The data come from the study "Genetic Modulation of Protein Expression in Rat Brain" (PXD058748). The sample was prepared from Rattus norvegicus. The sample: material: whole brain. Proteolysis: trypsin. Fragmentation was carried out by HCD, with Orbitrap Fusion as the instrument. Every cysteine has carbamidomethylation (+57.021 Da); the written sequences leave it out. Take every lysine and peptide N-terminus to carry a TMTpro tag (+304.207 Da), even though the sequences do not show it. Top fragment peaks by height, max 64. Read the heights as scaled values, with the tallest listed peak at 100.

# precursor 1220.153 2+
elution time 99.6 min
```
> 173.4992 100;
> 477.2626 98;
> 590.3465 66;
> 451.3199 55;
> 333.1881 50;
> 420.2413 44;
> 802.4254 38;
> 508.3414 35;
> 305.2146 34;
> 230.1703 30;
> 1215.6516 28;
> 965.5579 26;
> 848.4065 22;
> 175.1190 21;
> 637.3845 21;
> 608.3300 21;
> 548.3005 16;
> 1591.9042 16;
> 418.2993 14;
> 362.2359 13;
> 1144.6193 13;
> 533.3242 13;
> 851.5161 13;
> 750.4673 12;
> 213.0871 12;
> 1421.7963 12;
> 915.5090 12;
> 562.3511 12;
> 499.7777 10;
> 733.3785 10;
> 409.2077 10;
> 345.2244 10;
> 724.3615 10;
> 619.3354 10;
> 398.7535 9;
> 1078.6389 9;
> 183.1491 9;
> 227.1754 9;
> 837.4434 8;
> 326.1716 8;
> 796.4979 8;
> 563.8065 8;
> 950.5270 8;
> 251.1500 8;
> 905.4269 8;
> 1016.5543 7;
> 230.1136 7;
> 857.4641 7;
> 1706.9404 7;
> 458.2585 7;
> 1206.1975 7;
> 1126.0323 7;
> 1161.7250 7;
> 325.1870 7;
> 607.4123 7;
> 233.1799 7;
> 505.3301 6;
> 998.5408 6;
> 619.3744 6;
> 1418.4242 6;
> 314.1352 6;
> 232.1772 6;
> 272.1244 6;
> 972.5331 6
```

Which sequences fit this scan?
DQANDGLSSALLILYLDSAR
How sure: very strong

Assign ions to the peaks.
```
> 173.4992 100 ?;
> 477.2626 98 ?;
> 590.3465 66 ?;
> 451.3199 55 ?;
> 333.1881 50 y3;
> 420.2413 44 b1;
> 802.4254 38 ?;
> 508.3414 35 ?;
> 305.2146 34 cleaved tag;
> 230.1703 30 ?;
> 1215.6516 28 ?;
> 965.5579 26 ?;
> 848.4065 22 b5;
> 175.1190 21 y1;
> 637.3845 21 ?;
> 608.3300 21 ?;
> 548.3005 16 b2;
> 1591.9042 16 y15;
> 418.2993 14 ?;
> 362.2359 13 ?;
> 1144.6193 13 ?;
> 533.3242 13 ?;
> 851.5161 13 ?;
> 750.4673 12 ?;
> 213.0871 12 ?;
> 1421.7963 12 y13;
> 915.5090 12 ?;
> 562.3511 12 ?;
> 499.7777 10 ?;
> 733.3785 10 b4;
> 409.2077 10 ?;
> 345.2244 10 ?;
> 724.3615 10 y6;
> 619.3354 10 b3;
> 398.7535 9 ?;
> 1078.6389 9 ?;
> 183.1491 9 ?;
> 227.1754 9 ?;
> 837.4434 8 y7;
> 326.1716 8 ?;
> 796.4979 8 ?;
> 563.8065 8 ?;
> 950.5270 8 y8;
> 251.1500 8 ?;
> 905.4269 8 b6;
> 1016.5543 7 ?;
> 230.1136 7 ?;
> 857.4641 7 ?;
> 1706.9404 7 y16;
> 458.2585 7 ?;
> 1206.1975 7 ?;
> 1126.0323 7 ?;
> 1161.7250 7 ?;
> 325.1870 7 ?;
> 607.4123 7 ?;
> 233.1799 7 ?;
> 505.3301 6 ?;
> 998.5408 6 ?;
> 619.3744 6 ?;
> 1418.4242 6 ?;
> 314.1352 6 ?;
> 232.1772 6 ?;
> 272.1244 6 ?;
> 972.5331 6 ?
```

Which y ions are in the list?
y1, y3, y6, y7, y8, y13, y15 and y16.